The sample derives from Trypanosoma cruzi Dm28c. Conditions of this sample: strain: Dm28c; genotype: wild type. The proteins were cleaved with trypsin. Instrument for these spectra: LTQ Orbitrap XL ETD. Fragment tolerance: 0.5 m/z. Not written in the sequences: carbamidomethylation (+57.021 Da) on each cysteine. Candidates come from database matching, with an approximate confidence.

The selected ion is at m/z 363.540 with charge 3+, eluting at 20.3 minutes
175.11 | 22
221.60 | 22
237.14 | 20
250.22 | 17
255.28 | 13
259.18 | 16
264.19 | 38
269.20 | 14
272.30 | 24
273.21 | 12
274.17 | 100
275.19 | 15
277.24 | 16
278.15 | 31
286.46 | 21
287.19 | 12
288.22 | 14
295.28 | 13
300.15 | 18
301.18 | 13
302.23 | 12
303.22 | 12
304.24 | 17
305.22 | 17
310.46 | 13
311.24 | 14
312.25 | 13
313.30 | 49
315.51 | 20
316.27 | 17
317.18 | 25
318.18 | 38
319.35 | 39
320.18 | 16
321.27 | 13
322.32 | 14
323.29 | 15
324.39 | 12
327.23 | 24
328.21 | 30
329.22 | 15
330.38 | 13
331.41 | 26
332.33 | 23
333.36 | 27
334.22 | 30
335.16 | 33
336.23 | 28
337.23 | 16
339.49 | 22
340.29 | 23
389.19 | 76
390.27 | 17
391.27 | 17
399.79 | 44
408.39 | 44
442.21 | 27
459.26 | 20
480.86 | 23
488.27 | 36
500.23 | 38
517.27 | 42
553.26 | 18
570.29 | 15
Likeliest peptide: KKSDIQDVR
ID confidence: 99%
Theoretical neutral mass: 1087.5986 Da | Cleavages seen: 6 of 8 | Source protein: Pyruvate dehydrogenase E1 component subunit alpha (TCDM_05264, V5AZ52) | Location: 294-302 | Neutral mass: 1087.598 Da | Stretches of unproven order: K2-D4
What each peak is:
175.11  y1
259.18  y4^2
274.17  y2
389.19  y3
390.27  y3 M+1
408.39  b7^2
459.26  b4
480.86  y8^2
517.27  y4